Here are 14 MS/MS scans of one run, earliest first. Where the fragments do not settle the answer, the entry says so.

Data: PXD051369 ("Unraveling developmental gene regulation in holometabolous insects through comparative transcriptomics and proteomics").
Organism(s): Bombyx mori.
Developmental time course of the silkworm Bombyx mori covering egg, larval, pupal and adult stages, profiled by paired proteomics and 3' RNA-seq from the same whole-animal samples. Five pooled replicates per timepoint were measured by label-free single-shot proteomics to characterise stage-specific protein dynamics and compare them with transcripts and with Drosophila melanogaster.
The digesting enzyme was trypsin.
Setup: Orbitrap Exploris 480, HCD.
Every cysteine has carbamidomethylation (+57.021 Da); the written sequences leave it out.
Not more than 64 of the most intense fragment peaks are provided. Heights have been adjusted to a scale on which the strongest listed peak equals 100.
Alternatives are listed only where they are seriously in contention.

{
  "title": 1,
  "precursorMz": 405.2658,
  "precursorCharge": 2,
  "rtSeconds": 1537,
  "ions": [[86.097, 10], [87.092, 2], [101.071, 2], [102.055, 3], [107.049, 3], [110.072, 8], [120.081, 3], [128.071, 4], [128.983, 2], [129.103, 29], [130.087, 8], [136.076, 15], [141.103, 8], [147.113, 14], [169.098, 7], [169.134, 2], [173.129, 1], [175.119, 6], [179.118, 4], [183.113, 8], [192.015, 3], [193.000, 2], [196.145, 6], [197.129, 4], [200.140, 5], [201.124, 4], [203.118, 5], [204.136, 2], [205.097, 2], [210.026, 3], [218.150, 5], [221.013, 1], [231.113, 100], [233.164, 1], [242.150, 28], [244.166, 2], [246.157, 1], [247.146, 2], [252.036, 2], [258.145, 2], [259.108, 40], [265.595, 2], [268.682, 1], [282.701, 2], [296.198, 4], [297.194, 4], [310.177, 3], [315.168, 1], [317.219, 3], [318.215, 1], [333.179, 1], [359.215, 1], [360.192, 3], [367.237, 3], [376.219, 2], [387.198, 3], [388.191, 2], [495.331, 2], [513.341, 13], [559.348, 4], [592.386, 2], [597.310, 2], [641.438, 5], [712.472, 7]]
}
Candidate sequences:
1. KPVAPVAK (85%)
Monoisotopic mass: 808.5171 Da
Intensity explained: 16%
Species: Bombyx mori
Peak identities: y1 (147.113), y2 (218.150), y3 (317.219), b6 (592.386), y1-H2O (129.103), y1-NH3 (130.087), y2-H2O (200.140), y2-NH3 (201.124)

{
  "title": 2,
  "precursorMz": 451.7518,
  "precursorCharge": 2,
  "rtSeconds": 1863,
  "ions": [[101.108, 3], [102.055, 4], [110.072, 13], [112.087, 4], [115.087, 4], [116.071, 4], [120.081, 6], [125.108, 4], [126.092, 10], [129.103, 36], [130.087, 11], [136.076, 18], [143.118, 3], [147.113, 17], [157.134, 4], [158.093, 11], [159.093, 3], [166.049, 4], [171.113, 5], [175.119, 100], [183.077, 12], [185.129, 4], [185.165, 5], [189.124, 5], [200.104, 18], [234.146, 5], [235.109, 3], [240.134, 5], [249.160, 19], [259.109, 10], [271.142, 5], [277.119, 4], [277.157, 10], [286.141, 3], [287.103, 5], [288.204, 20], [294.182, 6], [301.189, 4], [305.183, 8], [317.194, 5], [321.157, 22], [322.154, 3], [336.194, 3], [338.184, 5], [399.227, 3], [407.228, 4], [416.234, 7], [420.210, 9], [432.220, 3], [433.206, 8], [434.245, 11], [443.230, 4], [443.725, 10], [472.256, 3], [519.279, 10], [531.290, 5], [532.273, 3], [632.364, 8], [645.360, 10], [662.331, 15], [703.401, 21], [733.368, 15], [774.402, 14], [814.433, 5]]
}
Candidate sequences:
1. KEIEDLR (75%)
2. KELEDLR (15%)
3. KELDEIR (5%)
Peak identities, assuming the first: y1 (175.119), y2 (288.204), y4 (532.273), y5 (645.360), y6 (774.402), y1-NH3 (158.093), b2-H2O (240.134), a1 (101.108), immonium E (102.055), immonium R-NH3 (112.087)

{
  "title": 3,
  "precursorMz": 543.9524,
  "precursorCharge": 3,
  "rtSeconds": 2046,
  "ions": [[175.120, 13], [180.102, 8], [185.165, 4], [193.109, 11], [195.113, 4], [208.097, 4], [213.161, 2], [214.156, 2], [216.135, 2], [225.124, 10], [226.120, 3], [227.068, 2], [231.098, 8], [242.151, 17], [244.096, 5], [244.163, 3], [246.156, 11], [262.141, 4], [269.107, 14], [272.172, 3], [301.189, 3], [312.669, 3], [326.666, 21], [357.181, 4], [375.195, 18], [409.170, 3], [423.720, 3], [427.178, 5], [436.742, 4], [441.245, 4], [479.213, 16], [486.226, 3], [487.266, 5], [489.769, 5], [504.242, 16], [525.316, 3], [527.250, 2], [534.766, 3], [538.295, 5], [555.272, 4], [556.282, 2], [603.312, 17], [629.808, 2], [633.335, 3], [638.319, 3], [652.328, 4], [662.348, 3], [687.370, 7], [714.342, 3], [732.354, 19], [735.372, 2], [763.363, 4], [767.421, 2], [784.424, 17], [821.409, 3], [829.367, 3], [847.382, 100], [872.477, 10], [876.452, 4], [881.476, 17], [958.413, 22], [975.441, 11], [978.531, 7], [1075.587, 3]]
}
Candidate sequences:
1. HMSAKPPPPPQTVDK (99%)
Monoisotopic mass: 1628.8345 Da
Intensity explained: 31%
Peak identities: y2 (262.141), y6 (687.370), y7 (784.424), y8 (881.476), y8(2+) (441.245), y9 (978.531), y9(2+) (489.769), y10 (1075.587), y10(2+) (538.295), b2 (269.107), b4 (427.178), b5 (555.272), b6 (652.328), b6(2+) (326.666), b7(2+) (375.195), b8(2+) (423.720), b4-H2O (409.170), b7-NH3 (732.354), internal PPQTVD (638.319)
Probably mixed in: LQDEVEEAR, 2+, precursor 544.76. Ions: y1 (175.120), b2 (242.151), y2 (246.156), b3 (357.181), y4 (504.242), y5 (603.312), y7 (847.382), y8 (975.441)

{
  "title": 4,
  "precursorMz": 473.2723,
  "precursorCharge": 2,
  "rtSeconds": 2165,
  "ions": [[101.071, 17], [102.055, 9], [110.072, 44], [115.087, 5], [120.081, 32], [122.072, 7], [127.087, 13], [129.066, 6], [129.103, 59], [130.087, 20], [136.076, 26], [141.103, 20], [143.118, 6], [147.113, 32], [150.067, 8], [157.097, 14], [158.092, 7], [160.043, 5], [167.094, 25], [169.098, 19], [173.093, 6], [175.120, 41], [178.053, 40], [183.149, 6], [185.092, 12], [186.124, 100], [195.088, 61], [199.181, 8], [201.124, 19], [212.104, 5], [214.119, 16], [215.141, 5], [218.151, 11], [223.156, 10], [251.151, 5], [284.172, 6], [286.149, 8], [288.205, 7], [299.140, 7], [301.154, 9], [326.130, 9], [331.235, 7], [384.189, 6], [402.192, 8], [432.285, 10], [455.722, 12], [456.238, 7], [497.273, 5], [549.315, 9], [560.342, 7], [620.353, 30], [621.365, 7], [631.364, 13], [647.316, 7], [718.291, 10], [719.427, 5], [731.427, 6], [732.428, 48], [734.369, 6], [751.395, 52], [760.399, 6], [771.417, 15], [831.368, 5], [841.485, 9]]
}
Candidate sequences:
1. NVTAQTLAK (99%)
Monoisotopic mass: 944.5291 Da
Intensity explained: 34%
Species: Bombyx mori
Peak identities: y1 (147.113), y2 (218.151), y3 (331.235), y4 (432.285), y5 (560.342), y7 (732.428), b2 (214.119), y1-H2O (129.103), y1-NH3 (130.087), y2-NH3 (201.124), a2 (186.124), internal TAQ (301.154), immonium Q (101.071)
Probably mixed in: GHMAFVQR, 2+, precursor 473.24. Ions: y1 (175.120), b2 (195.088), b3 (326.130), y4 (549.315), y5 (620.353), y6 (751.395)

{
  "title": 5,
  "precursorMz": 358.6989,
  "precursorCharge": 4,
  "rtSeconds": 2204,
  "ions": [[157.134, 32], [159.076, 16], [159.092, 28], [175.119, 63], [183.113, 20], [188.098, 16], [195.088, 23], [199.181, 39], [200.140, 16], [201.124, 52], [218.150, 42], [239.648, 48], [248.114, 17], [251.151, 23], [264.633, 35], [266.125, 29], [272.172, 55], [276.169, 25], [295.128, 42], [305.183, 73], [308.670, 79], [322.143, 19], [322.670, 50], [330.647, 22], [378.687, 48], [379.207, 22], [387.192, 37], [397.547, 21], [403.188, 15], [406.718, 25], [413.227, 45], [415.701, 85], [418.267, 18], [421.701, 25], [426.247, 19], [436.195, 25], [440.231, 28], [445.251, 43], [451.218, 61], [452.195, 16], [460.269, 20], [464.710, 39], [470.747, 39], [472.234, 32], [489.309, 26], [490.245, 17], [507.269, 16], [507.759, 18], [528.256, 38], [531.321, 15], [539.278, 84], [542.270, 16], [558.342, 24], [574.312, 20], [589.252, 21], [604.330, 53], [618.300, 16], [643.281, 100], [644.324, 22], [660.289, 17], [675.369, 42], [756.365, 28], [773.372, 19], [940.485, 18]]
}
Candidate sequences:
1. LGAIHGAHADAISAK (99%)
Monoisotopic mass: 1430.7630 Da
Intensity explained: 30%
Peak identities: y2 (218.150), y3 (305.183), y4 (418.267), y5 (489.309), y6 (604.330), y7 (675.369), y8(2+) (406.718), y10 (940.485), y10(2+) (470.747), y11(2+) (539.278), y12(3+) (397.547), y14(3+) (440.231), b8(2+) (379.207), b10(2+) (472.234), b11(2+) (507.759), y2-H2O (200.140), y2-NH3 (201.124), internal HGA (266.125)
Probably mixed in: FGDLDDHTR, 3+, precursor 359.16. Ions: y1 (175.119), y2 (276.169), y3 (413.227), y4 (528.256), y5 (643.281), y6 (756.365)

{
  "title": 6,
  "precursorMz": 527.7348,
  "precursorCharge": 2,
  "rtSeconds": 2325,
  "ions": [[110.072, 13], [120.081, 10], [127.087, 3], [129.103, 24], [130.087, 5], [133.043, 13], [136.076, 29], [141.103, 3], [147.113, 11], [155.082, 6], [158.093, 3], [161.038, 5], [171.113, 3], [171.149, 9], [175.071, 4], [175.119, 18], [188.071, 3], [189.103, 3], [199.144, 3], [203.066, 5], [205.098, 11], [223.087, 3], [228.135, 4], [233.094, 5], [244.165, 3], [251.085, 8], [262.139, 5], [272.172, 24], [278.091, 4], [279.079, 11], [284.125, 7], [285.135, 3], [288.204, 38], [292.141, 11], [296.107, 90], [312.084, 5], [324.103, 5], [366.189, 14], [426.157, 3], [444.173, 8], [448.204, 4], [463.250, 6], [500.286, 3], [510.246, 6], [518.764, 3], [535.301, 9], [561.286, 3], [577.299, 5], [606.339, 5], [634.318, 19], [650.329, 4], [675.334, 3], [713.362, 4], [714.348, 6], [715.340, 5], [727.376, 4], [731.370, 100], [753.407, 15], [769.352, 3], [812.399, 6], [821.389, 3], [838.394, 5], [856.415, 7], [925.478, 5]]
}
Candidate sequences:
1. ESYNLADDK (90%)
Monoisotopic mass: 1053.4615 Da
Intensity explained: 14%
Peak identities: y1 (147.113), y2 (262.139), y4 (448.204), y5 (561.286), y6 (675.334), y7 (838.394), y1-H2O (129.103), y1-NH3 (130.087), immonium Y (136.076)

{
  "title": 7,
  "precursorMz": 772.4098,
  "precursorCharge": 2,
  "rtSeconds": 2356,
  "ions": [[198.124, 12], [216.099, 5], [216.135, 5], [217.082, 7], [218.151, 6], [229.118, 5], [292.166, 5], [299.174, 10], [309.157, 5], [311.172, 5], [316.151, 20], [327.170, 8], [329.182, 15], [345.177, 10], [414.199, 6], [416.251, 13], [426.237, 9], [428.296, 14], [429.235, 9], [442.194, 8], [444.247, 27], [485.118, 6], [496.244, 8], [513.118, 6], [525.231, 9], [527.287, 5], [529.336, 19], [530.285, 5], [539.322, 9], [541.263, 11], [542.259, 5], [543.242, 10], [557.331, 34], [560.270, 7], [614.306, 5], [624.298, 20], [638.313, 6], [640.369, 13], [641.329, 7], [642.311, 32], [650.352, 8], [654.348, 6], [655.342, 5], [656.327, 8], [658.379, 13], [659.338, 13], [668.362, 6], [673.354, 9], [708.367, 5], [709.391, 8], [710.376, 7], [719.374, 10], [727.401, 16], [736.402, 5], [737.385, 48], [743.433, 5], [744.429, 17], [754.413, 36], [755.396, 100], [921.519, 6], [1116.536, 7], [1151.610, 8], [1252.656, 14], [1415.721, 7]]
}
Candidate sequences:
1. KYTTELENHPLAK (90%)
Monoisotopic mass: 1542.8042 Da
Intensity explained: 7%
Peak identities: y2 (218.151), y8 (921.519), y10 (1151.610), y11 (1252.656), y12 (1415.721), y12(2+) (708.367), b2 (292.166), b9 (1116.536)

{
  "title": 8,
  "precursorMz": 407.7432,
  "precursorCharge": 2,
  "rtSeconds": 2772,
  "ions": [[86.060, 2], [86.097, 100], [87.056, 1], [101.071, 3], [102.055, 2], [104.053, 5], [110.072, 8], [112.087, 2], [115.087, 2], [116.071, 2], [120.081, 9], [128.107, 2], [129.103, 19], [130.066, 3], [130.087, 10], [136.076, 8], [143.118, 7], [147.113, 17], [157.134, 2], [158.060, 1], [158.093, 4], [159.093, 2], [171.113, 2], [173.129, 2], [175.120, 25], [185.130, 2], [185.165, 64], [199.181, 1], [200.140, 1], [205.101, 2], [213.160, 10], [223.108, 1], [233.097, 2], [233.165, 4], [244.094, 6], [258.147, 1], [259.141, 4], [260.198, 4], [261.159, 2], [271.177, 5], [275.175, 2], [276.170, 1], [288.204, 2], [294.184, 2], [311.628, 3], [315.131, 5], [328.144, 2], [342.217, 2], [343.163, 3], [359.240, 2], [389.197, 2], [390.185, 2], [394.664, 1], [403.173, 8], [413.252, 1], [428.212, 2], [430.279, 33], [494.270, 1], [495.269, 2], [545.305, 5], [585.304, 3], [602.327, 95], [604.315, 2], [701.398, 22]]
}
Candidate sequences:
1. LVGDAALR (99%)
Monoisotopic mass: 813.4709 Da
Intensity explained: 71%
Species: Bombyx mori
Peak identities: y1 (175.120), y2 (288.204), y3 (359.240), y4 (430.279), y5 (545.305), y6 (602.327), y7 (701.398), b2 (213.160), y1-NH3 (158.093), y2-NH3 (271.177), y3-NH3 (342.217), y4-NH3 (413.252), y6-NH3 (585.304), a2 (185.165), internal AL-CO (157.134), internal AL (185.130), internal GDA (244.094), internal GDAA (315.131), internal VGDA (343.163), immonium L/I (86.097), immonium R-NH3 (112.087)

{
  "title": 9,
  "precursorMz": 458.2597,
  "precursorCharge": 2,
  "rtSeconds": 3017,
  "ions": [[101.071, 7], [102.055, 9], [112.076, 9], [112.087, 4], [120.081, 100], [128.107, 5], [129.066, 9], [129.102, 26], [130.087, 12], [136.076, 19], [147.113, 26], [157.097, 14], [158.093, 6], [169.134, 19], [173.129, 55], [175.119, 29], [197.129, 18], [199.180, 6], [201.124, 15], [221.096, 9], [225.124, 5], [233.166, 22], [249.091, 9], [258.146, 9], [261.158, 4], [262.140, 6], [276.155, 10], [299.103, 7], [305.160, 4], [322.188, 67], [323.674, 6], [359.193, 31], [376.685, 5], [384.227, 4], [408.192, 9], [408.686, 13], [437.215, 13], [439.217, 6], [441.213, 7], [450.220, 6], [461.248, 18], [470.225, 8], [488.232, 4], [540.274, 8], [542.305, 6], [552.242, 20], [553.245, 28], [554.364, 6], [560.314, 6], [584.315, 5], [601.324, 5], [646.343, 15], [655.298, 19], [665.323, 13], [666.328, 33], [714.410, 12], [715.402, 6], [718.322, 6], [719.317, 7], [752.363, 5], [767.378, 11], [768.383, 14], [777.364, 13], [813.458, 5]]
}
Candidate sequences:
1. VGLPVTSDK (90%)
Monoisotopic mass: 914.5073 Da
Intensity explained: 12%
Peak identities: y1 (147.113), y2 (262.140), y4 (450.220), y6 (646.343), y6(2+) (323.674), b2 (157.097), y1-NH3 (130.087), a2 (129.102)

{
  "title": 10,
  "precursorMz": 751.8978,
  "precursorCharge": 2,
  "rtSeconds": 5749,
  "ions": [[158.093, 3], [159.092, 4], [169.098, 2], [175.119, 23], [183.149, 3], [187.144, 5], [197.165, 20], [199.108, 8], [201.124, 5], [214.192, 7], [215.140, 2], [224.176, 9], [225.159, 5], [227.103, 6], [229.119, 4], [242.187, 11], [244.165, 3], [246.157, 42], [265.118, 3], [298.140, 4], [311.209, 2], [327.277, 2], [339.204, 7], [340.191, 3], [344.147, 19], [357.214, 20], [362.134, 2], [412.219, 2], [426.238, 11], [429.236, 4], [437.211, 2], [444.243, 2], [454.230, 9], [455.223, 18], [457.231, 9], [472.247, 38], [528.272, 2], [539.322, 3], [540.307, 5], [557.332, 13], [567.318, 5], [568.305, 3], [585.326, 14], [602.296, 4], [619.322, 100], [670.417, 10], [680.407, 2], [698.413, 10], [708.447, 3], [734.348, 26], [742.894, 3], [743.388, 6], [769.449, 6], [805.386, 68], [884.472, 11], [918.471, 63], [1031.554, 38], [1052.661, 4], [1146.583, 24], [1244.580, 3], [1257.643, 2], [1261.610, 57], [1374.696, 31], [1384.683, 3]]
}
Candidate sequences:
1. KLDDLLADFPEAR (99%)
Monoisotopic mass: 1501.7777 Da
Intensity explained: 80%
Peak identities: y1 (175.119), y2 (246.157), y5 (619.322), y6 (734.348), y7 (805.386), y8 (918.471), y10 (1146.583), y11 (1261.610), y12 (1374.696), b2 (242.187), b3 (357.214), b5 (585.326), b6 (698.413), b7 (769.449), b8 (884.472), b11 (1257.643), y1-NH3 (158.093), y4-NH3 (455.223), y5-NH3 (602.296), y11-NH3 (1244.580), b2-H2O (224.176), b2-NH3 (225.159), b3-H2O (339.204), b3-NH3 (340.191), b4-H2O (454.230), b5-H2O (567.318), b5-NH3 (568.305), a2 (214.192), a5 (557.332), a6 (670.417), p-H2O(2+) (742.894), p-NH3(2+) (743.388), internal PE-CO (199.108), internal LD-CO (201.124), internal PE (227.103), internal LD (229.119), internal PEA (298.140), internal LDD (344.147), internal LDDL (457.231)

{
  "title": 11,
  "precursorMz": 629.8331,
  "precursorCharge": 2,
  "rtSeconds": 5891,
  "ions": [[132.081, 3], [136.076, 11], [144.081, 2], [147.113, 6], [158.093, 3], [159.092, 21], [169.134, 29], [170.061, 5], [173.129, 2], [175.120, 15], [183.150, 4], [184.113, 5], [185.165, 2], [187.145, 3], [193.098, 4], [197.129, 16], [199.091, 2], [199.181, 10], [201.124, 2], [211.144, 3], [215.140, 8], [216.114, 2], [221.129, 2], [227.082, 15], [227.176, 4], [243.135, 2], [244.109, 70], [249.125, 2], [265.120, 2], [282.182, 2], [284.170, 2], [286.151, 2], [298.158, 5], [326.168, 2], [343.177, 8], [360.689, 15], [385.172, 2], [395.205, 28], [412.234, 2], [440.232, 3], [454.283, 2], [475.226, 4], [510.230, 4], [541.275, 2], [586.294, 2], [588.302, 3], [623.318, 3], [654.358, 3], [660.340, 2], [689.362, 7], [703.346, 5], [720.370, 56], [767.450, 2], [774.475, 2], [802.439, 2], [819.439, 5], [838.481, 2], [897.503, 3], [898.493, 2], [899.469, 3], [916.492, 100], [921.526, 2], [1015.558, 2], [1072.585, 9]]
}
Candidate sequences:
1. WGVPVPLDGYR (99%)
Monoisotopic mass: 1257.6506 Da
Intensity explained: 75%
Peak identities: y1 (175.120), y3 (395.205), y4 (510.230), y5 (623.318), y6 (720.370), y6(2+) (360.689), y7 (819.439), y8 (916.492), y9 (1015.558), y10 (1072.585), b2 (244.109), b3 (343.177), b4 (440.232), y1-NH3 (158.093), y6-NH3 (703.346), y8-NH3 (899.469), a2 (216.114), a4 (412.234), internal VP-CO (169.134), internal PL-CO (183.150), internal VP (197.129), internal PL (211.144), immonium Y (136.076), immonium W (159.092)

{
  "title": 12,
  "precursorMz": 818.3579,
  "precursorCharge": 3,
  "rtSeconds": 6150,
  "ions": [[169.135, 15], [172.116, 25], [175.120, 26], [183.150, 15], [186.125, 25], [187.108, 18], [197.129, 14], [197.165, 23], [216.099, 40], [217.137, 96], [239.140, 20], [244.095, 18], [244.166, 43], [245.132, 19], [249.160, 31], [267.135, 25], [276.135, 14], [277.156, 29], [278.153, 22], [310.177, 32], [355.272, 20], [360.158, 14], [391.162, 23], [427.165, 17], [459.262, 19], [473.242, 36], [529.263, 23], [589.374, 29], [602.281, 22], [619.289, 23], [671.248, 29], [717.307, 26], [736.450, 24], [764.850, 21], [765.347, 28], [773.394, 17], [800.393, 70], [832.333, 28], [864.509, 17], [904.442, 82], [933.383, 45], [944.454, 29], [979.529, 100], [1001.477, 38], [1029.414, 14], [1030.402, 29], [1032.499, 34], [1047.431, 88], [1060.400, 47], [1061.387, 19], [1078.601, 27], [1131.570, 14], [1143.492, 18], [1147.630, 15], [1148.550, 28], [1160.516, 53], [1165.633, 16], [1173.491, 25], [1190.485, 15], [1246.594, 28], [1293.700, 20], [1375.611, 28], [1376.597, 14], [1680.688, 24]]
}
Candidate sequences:
1. DMHGETPYEIMFGPDICGPGTK isolated at M+1 (80%)
Peak identities: y5 (459.262), y6 (619.289), y9 (944.454), y10 (1001.477), y11 (1148.550), b6 (671.248), b9 (1060.400), b10 (1173.491), y21-NH3(2+) (1160.516), b12-H2O(2+) (717.307)
Probably mixed in: KILSFFQDVSQLNTDDEYYK, 3+, precursor 818.40. Ions: y2 (310.177), b3 (355.272), y3 (473.242), b5 (589.374), y4 (602.281), y7 (933.383), b8 (979.529), y8 (1047.431), b9 (1078.601), b10 (1165.633), y11 (1375.611)

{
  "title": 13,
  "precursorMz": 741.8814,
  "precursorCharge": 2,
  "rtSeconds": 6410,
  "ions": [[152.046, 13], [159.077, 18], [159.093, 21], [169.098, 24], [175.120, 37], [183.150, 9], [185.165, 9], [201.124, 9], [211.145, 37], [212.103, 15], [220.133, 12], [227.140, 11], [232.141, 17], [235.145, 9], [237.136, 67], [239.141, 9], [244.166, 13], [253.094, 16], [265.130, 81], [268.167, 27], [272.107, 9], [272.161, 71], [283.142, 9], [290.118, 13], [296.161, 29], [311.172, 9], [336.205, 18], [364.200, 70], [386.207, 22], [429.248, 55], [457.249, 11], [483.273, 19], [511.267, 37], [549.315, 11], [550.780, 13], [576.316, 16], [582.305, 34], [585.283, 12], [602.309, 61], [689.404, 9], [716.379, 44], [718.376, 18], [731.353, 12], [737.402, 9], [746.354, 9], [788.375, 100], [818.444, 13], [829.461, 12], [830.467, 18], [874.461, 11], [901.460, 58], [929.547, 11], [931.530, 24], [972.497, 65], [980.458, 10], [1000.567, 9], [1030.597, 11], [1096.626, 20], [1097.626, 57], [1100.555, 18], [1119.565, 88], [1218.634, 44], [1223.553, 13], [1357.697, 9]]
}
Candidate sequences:
1. MGTYVLELFPNAK (90%)
Monoisotopic mass: 1481.7588 Da
Intensity explained: 10%
Species: Bombyx mori
Peak identities: y4 (429.248), y5 (576.316), y6 (689.404), y7 (818.444), y8 (931.530), y9 (1030.597), b3 (290.118), y2-NH3 (201.124), b3-H2O (272.107)

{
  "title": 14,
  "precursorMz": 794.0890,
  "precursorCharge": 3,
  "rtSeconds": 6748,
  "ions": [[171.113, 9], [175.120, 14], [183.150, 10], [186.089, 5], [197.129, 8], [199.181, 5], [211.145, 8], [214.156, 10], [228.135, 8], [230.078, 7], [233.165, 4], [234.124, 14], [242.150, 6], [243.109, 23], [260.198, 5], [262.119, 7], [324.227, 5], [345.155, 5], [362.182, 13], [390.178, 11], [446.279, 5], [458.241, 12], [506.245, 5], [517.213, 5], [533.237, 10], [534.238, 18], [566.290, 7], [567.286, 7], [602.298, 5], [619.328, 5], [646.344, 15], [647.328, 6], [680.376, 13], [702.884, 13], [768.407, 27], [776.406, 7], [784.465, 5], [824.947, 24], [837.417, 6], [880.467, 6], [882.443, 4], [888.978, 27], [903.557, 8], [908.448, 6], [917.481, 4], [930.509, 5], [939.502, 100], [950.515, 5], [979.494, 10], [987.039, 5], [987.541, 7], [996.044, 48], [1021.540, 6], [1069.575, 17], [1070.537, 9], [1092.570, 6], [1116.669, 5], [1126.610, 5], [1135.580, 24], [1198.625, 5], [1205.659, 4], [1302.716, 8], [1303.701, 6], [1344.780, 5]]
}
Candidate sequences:
1. GANFLTQLMLRPGVSDLTGSFR (99%)
Monoisotopic mass: 2379.2369 Da
Intensity explained: 63%
Species: Bombyx mori
Peak identities: y1 (175.120), y5 (567.286), y6 (680.376), y8 (882.443), y11 (1135.580), y12(2+) (646.344), y13(2+) (702.884), y14(2+) (768.407), y15(2+) (824.947), y16(2+) (888.978), y17(2+) (939.502), y18(2+) (996.044), y19(2+) (1069.575), y20(2+) (1126.610), b3 (243.109), b4 (390.178), y16-NH3(2+) (880.467), y18-H2O(2+) (987.039), a4 (362.182), internal AN (186.089), internal QL-CO (214.156), internal NF-CO (234.124), internal QL (242.150), internal NF (262.119), y18-H2O(2+) 13C (987.541)